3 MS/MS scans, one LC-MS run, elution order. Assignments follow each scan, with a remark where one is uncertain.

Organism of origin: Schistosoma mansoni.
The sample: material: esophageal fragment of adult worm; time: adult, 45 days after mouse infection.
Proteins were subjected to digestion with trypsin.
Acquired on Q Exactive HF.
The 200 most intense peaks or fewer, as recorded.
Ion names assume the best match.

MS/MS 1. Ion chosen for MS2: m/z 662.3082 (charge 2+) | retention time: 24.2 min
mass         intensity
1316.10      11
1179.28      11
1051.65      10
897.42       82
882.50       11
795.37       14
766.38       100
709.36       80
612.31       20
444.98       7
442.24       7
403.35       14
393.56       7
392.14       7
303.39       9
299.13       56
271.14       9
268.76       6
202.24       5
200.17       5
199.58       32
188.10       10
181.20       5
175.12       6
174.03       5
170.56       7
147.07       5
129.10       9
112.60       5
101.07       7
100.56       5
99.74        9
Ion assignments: 175.12 (y1 +R), 442.24 (y4 +PP(ox)G), 612.31 (y6 +P(ox)G), 709.36 (y7 +P), 766.38 (y8 +G), 897.42 (y9 +M), 299.13 (b4), 101.07 (a2), 271.14 (a4)
Rank 1: GAP(ox)GQMGPP(ox)GPP(ox)GR
Confidence: 70%
Lower-ranked matches: none close

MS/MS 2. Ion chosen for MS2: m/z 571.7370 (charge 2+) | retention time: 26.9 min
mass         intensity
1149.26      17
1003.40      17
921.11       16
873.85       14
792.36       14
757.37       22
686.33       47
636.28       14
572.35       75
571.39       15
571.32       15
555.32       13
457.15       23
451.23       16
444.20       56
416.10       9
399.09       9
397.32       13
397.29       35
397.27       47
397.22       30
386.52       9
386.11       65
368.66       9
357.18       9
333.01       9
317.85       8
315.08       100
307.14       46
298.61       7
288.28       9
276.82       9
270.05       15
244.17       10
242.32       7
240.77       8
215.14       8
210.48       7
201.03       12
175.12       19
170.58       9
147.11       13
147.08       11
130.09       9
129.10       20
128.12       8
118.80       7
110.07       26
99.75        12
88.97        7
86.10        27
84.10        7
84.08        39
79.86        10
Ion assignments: 147.11 (y1 +K), 307.14 (y2 +C(cam)), 444.20 (y3 +H), 686.33 (y5 +LE), 757.37 (y6 +A), 201.03 (b2 +C(pyrocam)G), 315.08 (b3 +N), 386.11 (b4 +A), 457.15 (b5 +A), 129.10 (y1-H2O), 130.09 (y1-NH3), 451.23 (ALEH internal), 84.08 (immonium K-NH3), 86.10 (immonium L/I), 110.07 (immonium H)
Rank 1: C(pyrocam)GNAALEHC(cam)K
Confidence: 75%
Lower-ranked matches: none close

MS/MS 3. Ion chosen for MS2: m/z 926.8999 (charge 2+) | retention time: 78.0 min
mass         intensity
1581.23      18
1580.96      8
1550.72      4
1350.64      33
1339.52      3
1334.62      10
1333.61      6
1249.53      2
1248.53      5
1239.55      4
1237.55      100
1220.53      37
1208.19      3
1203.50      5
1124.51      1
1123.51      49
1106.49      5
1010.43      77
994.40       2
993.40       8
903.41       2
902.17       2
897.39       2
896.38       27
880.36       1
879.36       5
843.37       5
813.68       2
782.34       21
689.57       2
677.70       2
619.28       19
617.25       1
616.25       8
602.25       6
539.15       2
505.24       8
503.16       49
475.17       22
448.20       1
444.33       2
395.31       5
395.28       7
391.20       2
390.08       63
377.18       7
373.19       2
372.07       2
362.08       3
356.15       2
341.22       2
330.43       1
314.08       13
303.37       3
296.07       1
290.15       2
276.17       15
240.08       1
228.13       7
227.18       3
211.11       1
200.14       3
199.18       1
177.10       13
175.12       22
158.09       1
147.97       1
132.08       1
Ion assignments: 175.12 (y1 +R), 290.15 (y2 +D), 377.18 (y3 +S), 505.24 (y4 +Q), 619.28 (y5 +N), 782.34 (y6 +Y), 896.38 (y7 +N), 1010.43 (y8 +N), 1123.51 (y9 +L), 1237.55 (y10 +N), 1350.64 (y11 +L), 390.08 (b3 +C(pyrocam)DM), 503.16 (b4 +L), 616.25 (b5 +L), 843.37 (b7 +NL), 158.09 (y1-NH3), 602.25 (y5-NH3), 879.36 (y7-NH3), 993.40 (y8-NH3), 1106.49 (y9-NH3), 1220.53 (y10-NH3), 1333.61 (y11-NH3), 372.07 (b3-H2O), 362.08 (a3), 475.17 (a4), 199.18 (LL-CO internal), 200.14 (LN-CO internal), 227.18 (LL internal), 228.13 (LN internal), 341.22 (LLN internal), 617.25 (b5 iso1), 880.36 (y7-NH3 iso1), 897.39 (y7 iso1), 994.40 (y8-NH3 iso1), 1124.51 (y9 iso1)
Rank 1: C(pyrocam)DMLLNLNNYNQSDR
Confidence: 70%
Lower-ranked matches: none close